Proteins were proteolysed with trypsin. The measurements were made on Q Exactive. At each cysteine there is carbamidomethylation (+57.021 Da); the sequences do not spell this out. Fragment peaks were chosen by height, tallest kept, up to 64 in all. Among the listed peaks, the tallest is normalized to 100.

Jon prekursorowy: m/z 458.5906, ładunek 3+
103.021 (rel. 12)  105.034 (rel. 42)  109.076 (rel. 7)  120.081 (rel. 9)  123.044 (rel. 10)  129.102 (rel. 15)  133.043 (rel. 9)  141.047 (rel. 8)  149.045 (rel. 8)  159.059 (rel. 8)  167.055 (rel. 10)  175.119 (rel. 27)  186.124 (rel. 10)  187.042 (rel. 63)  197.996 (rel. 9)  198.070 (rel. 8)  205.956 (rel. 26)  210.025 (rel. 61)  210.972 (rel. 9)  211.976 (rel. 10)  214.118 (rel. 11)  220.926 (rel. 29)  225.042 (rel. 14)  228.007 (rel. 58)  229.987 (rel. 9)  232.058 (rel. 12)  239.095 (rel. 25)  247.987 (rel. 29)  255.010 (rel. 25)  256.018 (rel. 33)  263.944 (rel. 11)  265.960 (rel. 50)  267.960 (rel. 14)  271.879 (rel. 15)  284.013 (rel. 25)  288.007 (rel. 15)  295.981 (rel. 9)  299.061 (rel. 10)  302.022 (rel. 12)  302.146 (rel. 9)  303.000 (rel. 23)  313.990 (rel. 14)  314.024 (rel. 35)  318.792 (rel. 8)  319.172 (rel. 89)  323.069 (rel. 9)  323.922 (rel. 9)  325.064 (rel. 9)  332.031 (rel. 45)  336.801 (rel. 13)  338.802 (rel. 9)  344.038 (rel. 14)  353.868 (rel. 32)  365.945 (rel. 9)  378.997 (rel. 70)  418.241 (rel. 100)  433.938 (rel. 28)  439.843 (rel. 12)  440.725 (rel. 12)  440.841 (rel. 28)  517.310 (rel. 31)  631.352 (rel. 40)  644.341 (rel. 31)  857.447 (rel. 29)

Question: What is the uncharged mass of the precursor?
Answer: Mass (neutral) 1372.750 Da, computed as (m/z − 1.00728) × 3.

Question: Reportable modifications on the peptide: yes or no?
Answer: Nope.

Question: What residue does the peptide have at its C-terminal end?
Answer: The residue is arginine (R).

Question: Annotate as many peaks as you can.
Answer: 418.24 y4; 319.17 y3; 631.35 y6; 517.31 y5; 644.34 b6; 857.45 b8; 175.12 y1; 302.15 y3-NH3

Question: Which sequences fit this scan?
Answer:
#1 AKIMEAVNVVGSR: 99%

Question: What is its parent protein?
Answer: 40S ribosomal protein S16, putative (Tc00.1047053503899.20, Q4DEK4, Trypanosoma cruzi), residues 52 to 64; the same sequence is also encoded elsewhere (other genes: 1).

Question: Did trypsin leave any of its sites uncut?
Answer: 1: after K2.

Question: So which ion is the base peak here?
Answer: m/z 418.241 corresponds to y4, i.e. the last 4 residues (VGSR), charge 1+.